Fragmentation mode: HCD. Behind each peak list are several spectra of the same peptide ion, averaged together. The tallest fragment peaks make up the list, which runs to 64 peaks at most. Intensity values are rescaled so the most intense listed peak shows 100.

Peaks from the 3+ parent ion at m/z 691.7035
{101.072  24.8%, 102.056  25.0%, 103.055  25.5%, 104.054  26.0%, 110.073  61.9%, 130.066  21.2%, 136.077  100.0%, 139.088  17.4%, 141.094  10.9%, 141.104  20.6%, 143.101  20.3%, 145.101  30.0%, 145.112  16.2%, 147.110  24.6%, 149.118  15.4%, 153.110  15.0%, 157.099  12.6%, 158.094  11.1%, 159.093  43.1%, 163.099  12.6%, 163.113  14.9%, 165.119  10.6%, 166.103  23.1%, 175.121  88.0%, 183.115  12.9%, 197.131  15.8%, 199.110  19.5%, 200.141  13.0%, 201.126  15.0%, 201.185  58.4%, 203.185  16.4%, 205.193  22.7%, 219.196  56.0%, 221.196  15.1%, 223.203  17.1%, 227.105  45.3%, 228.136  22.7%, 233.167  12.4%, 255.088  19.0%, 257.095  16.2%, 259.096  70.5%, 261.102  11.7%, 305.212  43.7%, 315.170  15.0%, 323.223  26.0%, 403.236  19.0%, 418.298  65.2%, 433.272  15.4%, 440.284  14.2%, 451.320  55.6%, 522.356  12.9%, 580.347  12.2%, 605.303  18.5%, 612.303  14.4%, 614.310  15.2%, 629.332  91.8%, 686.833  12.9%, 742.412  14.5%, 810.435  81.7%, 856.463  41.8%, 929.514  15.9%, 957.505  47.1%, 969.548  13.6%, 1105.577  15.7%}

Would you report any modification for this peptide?
Yes, the peptide carries an iTRAQ 8-plex tag on the N-terminus.

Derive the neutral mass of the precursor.
2072.089 Da, found by subtracting 1.00728 from the m/z and multiplying the difference by 3.

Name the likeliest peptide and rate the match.
(itraq8)-INYDFFLNLPEIDR
Posterior probability: 99%
Runners-up: nothing close

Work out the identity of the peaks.
immonium Y at 136.077 | y5 at 629.332 | y1 at 175.121 | b4 at 810.435 | b1 at 418.298 | b5 at 957.505 | whole tag at 305.212 | y7 at 856.463 | immonium E at 102.056 | y3 at 403.236 | a5 at 929.514 | y5++ at 315.170 | y6 at 742.412 | y5-NH3 at 612.303 | y8 at 969.548 | y1-NH3 at 158.094